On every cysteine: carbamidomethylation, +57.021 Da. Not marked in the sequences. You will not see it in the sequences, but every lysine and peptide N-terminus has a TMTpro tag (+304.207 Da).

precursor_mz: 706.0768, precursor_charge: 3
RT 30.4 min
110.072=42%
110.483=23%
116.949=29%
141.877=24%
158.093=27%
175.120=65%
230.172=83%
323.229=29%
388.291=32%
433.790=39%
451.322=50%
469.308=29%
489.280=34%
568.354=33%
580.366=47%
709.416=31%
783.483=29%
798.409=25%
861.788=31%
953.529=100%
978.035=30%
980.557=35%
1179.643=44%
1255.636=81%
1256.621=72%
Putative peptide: EKAPEPFEEK
ID confidence: almost certain
Next best: nothing close
Theoretical neutral mass: 2115.2034 Da
Intensity explained: 32%
Bond coverage: 6 of 9
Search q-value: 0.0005
Source protein: Large ribosomal subunit protein uL2m (Mrpl2, Q9D773)
Location: 117-126
Species: Mus musculus
Precursor neutral mass: 2115.209 Da
Residues whose order the peaks leave open: E1-K2, P4-E5, P6-F7
Ion assignments: 451.322 y1; 580.366 y2; 709.416 y3; 953.529 y5; 1179.643 y7; 433.790 b2^2; 469.308 b3^2

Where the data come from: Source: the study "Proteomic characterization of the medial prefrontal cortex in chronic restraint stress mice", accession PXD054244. In terms of species, the sample is from Mus musculus. Medial prefrontal cortex lysed in SDS buffer with protease inhibitors, reduced with DTT, alkylated with iodoacetamide, acetone precipitated, digested, TMT labelled; LC-MS/MS on Orbitrap Fusion Lumos. The sample: material: medial prefrontal cortex. Enzymatic digestion was performed using trypsin. Mass spectrometer used: Orbitrap Fusion Lumos.